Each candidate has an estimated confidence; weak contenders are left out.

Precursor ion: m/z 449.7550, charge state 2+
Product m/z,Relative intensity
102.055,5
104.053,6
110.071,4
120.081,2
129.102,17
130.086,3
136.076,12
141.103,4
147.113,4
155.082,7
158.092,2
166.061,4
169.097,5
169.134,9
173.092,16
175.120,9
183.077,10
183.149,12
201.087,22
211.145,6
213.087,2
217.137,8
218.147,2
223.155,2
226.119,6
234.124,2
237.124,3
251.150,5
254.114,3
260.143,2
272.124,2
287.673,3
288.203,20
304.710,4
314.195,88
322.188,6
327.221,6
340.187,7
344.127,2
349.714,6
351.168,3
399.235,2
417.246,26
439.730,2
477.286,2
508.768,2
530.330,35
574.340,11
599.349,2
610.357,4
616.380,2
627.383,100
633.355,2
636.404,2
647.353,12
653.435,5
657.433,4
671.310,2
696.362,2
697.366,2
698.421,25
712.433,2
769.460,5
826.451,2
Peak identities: [(175.120, "y1"), (288.203, "y2"), (417.246, "y3"), (530.330, "y4"), (627.383, "y5"), (314.195, "y5^2"), (698.421, "y6"), (349.714, "y6^2"), (769.460, "y7"), (201.087, "b2"), (272.124, "b3"), (158.092, "y1-NH3"), (399.235, "y3-H2O"), (610.357, "y5-NH3"), (183.077, "b2-H2O"), (254.114, "b3-H2O"), (351.168, "b4-H2O"), (102.055, "a1"), (173.092, "a2"), (141.103, "int AP-CO"), (169.097, "int AP"), (183.149, "int PL-CO"), (211.145, "int PL"), (340.187, "int PLE")]
ID: EAAPLELR [0.99]
Mods: none | Elemental formula: C39H67N11O13 | Calculated mass: 897.4920 Da | Intensity explained: 70% | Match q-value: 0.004 | Taxon: Methanococcus maripaludis | Peptide ends: one end was not made by the enzyme

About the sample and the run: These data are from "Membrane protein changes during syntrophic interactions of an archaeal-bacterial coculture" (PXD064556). Organisms in this study: Nitratidesulfovibrio vulgaris str. Hildenborough and Methanococcus maripaludis S2. Recorded for this sample: treatment: monoculture; material: whole cells; medium: CCMA medium, anaerobic, 37 °C; time: stationary phase. Proteins were cut into peptides with trypsin. Fragmentation by HCD; spectra measured on Orbitrap Exploris 480.